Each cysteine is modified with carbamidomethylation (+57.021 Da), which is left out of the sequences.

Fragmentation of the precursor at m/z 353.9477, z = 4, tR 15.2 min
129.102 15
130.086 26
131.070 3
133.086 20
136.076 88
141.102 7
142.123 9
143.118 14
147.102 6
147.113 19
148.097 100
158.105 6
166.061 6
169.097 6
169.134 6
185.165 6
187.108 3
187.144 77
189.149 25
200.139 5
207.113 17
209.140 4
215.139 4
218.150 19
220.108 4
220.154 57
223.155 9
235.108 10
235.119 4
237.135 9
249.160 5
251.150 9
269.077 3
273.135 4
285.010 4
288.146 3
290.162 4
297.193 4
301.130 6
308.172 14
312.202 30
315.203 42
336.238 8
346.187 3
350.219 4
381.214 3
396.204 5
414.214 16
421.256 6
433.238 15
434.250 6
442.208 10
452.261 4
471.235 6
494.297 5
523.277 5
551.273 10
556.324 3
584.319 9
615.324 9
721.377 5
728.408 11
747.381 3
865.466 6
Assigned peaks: {"147.113": "y1 +K", "218.150": "y2 +A", "315.203": "y3 +P", "158.105": "y3^2", "452.261": "y4 +H", "615.324": "y5 +Y", "728.408": "y6 +I", "865.466": "y7 +H", "433.238": "y7^2", "215.139": "b2 +TI", "129.102": "y1-18", "130.086": "y1-17", "200.139": "y2-18", "297.193": "y3-18", "434.250": "y4-18", "187.144": "a2", "308.172": "internal AVH", "350.219": "internal VHI", "414.214": "internal HIY", "421.256": "internal AVHI", "471.235": "internal YAVH", "551.273": "internal HIYH", "136.076": "imm Y"}
Assignment: TIYAVHIYHPAK
Certainty: 99%
Other contenders: n/a
PTMs: none; Formula: C68H101N17O16; Theoretical neutral mass: 1411.7612 Da; Precursor error: +0.3 ppm; Backbone bonds with an ion: 8 of 11; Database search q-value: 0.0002; Observed mass: 1411.762 Da

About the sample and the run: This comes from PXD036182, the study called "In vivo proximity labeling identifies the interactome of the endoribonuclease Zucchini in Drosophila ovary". The biological source of the sample is Drosophila melanogaster. Conditions of this sample: material: ovary; genotype: transgenic Zucchini-TurboID; treatment: bait: Zucchini-TurboID; extract: streptavidin-enriched biotinylated peptides. Digested with trypsin. The fragmentation method was HCD, and the measurements were made on Orbitrap Eclipse.